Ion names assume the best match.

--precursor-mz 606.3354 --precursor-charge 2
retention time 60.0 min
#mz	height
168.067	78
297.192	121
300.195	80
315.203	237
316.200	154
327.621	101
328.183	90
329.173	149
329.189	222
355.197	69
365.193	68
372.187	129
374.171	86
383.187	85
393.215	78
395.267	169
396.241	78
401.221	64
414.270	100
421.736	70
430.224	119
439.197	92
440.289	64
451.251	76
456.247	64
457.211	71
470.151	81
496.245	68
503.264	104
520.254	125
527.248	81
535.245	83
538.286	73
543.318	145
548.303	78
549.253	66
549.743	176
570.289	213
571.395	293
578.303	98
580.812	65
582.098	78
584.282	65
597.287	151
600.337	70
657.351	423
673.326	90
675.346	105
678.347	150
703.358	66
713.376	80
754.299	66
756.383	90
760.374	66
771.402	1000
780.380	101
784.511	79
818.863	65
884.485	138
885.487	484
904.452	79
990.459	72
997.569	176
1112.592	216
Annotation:
297.192: y3-H2O
300.195: a3
315.203: y3
328.183: b3
430.224: y4
456.247: int(DLIN)
538.286: b5-NH3
543.318: y5
657.351: y6
771.402: y7
884.485: y8
997.569: y9
1112.592: y10
Call: VDLINNLDPAK [99%]
Mods: none
Precursor mass error: +0.4 ppm
Intensity explained: 34%
Bonds covered: 8 of 10

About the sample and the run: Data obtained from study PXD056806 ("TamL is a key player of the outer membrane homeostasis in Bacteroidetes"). This one is from Flavobacterium johnsoniae. Outer membrane or OMV proteins digested by FASP with trypsin; nanoLC (C18 Aurora 25 cm, 60 min gradient) on timsTOF Pro with DDA-PASEF. Conditions of this sample: medium: CYE medium. Proteins were digested with trypsin. Which instrument? timsTOF Pro.